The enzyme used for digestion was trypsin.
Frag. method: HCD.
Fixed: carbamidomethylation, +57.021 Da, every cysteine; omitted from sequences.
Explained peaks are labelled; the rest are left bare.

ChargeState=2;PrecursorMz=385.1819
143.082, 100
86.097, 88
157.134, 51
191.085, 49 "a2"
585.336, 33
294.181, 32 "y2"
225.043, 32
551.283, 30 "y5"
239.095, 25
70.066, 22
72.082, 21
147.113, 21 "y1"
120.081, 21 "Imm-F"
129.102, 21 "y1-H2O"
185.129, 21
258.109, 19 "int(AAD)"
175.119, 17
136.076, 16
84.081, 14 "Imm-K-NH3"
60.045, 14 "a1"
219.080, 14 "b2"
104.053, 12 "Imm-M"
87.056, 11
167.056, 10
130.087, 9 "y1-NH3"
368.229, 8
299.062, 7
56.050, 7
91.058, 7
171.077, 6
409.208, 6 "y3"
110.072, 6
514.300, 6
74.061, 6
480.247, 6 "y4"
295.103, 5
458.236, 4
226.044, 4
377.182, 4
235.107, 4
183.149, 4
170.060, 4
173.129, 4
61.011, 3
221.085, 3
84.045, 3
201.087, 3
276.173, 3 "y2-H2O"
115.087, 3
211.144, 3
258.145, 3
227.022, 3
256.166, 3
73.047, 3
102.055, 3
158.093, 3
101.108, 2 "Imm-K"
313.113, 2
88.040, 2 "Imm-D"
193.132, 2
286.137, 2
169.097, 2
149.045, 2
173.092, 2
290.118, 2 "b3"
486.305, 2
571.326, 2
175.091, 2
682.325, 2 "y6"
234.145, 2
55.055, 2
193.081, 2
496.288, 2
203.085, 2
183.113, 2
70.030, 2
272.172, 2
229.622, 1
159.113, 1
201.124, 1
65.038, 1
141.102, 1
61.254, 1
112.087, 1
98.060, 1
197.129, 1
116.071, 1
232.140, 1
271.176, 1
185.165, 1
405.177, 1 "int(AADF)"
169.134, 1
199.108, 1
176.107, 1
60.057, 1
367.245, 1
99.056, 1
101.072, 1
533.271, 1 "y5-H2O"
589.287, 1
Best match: SMAADFK (confidence 0.99)
Precursor error: +2.1 ppm
Matched intensity: 31%
Bond coverage: 6 of 6
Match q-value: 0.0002
Observed mass: 768.349 Da